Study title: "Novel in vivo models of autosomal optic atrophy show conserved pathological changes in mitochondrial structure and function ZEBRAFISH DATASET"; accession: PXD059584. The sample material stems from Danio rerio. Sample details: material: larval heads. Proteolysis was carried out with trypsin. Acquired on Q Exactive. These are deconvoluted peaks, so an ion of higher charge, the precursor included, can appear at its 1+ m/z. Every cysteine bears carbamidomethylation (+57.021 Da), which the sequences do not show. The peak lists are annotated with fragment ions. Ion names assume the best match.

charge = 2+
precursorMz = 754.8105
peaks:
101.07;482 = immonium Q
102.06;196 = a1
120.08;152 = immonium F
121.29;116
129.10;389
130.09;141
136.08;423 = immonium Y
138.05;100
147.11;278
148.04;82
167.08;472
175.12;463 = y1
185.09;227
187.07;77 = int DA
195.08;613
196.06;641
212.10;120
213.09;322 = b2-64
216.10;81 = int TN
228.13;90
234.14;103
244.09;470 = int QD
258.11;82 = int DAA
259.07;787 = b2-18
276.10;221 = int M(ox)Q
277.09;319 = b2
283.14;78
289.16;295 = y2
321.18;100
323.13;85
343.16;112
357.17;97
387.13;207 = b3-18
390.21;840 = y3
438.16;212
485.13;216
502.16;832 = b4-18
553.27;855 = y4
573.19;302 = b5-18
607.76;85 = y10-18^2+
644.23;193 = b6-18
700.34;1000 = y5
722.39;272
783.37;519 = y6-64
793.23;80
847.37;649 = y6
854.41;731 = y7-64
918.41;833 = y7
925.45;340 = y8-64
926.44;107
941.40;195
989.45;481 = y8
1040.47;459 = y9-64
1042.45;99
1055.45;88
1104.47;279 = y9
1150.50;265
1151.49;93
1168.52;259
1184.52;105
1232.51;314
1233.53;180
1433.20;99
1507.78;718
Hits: {"EM(ox)QDAAM(ox)FYTNR": "almost certain, 99%"}
Mods: oxidation on M2 and oxidation on M7
Chemical formula: C62H93N17O23S2
Calculated monoisotopic mass: 1507.6072 Da
Mass error: -0.5 ppm
Intensity explained: 64%
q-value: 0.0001
Species: Danio rerio
Order not shown by the fragments: E1-M2